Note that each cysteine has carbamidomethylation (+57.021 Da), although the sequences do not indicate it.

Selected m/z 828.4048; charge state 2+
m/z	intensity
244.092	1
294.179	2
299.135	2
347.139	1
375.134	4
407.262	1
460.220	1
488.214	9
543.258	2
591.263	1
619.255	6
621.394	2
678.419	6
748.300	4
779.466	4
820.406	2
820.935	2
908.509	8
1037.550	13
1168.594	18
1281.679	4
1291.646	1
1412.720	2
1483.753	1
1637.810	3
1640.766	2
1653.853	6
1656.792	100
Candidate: GDAMIMEETGK(hib)IFK
Confidence in the match: 90%
Alternatives: none found
Modified residues: hydroxyisobutyrylation on K11 | Precursor mass error: +0.3 ppm | Explained intensity: 42% | Bonds covered: 11 of 13 | Neutral mass: 1654.795 Da | Residues the ladder does not order: G1-D2, F13-K14
Matched peaks:
- 294.179: y2
- 407.262: y3
- 621.394: y4
- 678.419: y5
- 779.466: y6
- 908.509: y7
- 1037.550: y8
- 1168.594: y9
- 1281.679: y10
- 1412.720: y11
- 1483.753: y12
- 244.092: b3
- 375.134: b4
- 488.214: b5
- 619.255: b6
- 748.300: b7
- 347.139: a4
- 460.220: a5
- 591.263: a6

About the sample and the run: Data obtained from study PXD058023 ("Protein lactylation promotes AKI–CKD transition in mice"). Sample: Mus musculus. Sample conditions: material: kidney. The proteins had been digested by trypsin. The spectra were recorded on timsTOF Pro. Fragments with a clear isotope pattern were recalculated as singly charged ions.